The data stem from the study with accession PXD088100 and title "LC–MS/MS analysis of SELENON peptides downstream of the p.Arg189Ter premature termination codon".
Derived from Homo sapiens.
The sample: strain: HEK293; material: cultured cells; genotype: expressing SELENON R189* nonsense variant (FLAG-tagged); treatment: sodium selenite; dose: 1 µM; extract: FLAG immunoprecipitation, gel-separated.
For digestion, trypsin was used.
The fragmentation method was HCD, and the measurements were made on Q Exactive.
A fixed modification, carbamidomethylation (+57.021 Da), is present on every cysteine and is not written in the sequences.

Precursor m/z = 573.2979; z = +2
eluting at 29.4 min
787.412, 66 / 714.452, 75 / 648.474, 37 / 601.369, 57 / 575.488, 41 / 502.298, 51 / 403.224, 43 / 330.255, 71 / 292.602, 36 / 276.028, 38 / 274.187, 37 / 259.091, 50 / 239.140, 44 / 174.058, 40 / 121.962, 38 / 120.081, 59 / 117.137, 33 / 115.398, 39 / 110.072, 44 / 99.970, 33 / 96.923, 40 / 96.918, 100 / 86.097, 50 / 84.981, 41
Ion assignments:
274.187,y2
502.298,y4
601.369,y5
714.452,y6
174.058,b1
86.097,imm L/I
Peptide call: (ac)-MEELVVEVR [confident, 99%]
Modified residues: acetylation on the N-terminus
Elemental formula: C49H84N12O17S
Theoretical neutral mass: 1144.5798 Da
Mass error: +1.3 ppm
Explained intensity: 27%
From protein: Fragile X messenger ribonucleoprotein 1 (FMR1, Q06787)
Protein positions: 1-9
Organism: Homo sapiens
Precursor neutral mass: 1144.581 Da
Stretches of unproven order: V6-E7, V8-R9